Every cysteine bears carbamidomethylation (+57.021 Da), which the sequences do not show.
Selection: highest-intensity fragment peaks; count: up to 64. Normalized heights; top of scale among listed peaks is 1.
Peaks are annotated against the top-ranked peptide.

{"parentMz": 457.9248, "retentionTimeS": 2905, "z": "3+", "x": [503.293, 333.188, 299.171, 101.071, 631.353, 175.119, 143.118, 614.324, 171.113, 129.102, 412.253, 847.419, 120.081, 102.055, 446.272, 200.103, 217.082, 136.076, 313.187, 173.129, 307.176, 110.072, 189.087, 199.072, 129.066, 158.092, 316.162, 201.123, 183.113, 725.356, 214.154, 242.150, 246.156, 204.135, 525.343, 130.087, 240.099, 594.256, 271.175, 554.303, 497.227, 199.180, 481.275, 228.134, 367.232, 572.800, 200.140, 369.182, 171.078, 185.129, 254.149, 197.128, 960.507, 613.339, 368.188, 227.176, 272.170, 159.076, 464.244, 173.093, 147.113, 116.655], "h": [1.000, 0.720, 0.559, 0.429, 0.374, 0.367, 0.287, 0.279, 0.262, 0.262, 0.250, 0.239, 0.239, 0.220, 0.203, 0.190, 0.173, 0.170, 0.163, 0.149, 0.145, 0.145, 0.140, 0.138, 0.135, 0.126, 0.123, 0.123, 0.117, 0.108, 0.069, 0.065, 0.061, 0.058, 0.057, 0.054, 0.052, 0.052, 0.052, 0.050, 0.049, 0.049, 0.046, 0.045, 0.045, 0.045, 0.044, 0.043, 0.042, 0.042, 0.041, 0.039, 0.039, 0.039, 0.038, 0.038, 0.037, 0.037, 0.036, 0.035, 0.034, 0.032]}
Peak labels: y1 175.119 | y2 246.156 | y3 333.188 | y4 446.272 | y5 503.293 | y6 631.353 | y8 847.419 | y9 960.507 | b2 171.113 | b3 299.171 | b4 412.253 | b5 525.343 | y1-NH3 158.092 | y3-NH3 316.162 | y6-H2O 613.339 | y6-NH3 614.324 | y6-H2O^2 307.176 | a2 143.118 | a3 271.175 | internal-SA 159.076 | internal-IS-CO 173.129 | internal-IS-H2O 183.113 | internal-SE-CO 189.087 | internal-SE-H2O 199.072 | internal-LI-CO 199.180 | internal-AQ 200.103 | internal-IS 201.123 | internal-QL-CO 214.154 | internal-SE 217.082 | internal-LI 227.176 | internal-QL 242.150 | internal-AQL 313.187 | Imm-Q 101.071 | Imm-E 102.055
Best hit: VAQLISEQGISAR (firm, 99%)
Formula: C58H102N18O20; Calculated mass: 1370.7518 Da; Matched intensity: 78%; Backbone bonds with an ion: 10 of 12; Source protein: SDR family oxidoreductase (IGS65_004125, A0AAX1K660); Neutral mass: 1370.753 Da

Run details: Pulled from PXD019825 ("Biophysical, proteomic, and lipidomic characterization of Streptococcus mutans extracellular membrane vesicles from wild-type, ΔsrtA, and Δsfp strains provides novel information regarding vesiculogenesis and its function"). Material from Streptococcus mutans serotype C was analysed. Proteolytic enzyme: trypsin. Acquired on Q Exactive HF.